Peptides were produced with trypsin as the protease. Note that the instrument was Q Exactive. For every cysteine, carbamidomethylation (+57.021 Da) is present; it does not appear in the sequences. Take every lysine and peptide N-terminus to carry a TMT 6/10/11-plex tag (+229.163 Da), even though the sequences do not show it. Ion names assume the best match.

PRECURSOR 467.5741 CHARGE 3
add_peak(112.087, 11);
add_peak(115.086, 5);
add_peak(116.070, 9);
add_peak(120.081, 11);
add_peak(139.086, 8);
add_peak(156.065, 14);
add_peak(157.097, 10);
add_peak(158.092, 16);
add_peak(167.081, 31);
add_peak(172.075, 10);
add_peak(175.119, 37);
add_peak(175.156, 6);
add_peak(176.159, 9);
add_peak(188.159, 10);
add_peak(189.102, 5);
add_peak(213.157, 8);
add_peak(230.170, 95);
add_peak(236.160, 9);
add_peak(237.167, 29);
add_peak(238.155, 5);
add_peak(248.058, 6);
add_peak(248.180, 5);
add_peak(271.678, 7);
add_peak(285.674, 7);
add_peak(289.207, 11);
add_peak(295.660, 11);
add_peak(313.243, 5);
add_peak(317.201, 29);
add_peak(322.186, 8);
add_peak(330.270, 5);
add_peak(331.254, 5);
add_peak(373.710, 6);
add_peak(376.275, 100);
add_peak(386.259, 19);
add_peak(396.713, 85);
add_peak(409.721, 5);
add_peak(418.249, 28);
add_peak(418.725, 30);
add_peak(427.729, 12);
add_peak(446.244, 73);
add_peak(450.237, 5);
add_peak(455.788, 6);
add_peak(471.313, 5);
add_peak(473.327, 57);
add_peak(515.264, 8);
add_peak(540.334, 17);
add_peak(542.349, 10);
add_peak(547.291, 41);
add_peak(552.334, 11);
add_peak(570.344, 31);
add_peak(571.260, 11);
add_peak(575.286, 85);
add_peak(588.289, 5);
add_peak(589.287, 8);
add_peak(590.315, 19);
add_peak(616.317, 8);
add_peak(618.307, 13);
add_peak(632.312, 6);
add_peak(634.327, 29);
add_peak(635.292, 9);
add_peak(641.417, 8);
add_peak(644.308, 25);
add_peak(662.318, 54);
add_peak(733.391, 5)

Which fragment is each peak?
376.28 [y1 +K], 473.33 [y2 +P], 237.17 [y2^2+], 317.20 [b1 +S], 446.24 [b2 +E], 575.29 [b3 +E], 662.32 [b4 +S], 542.35 [y3-98], 271.68 [y3-98^2+], 641.42 [y4-98], 644.31 [b4-18], 289.21 [a1], 418.25 [a2], 547.29 [a3], 634.33 [a4], 230.17 [intact tag]

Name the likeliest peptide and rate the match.
1. SEESVS(ph)PK	99%

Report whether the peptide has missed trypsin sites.
None present.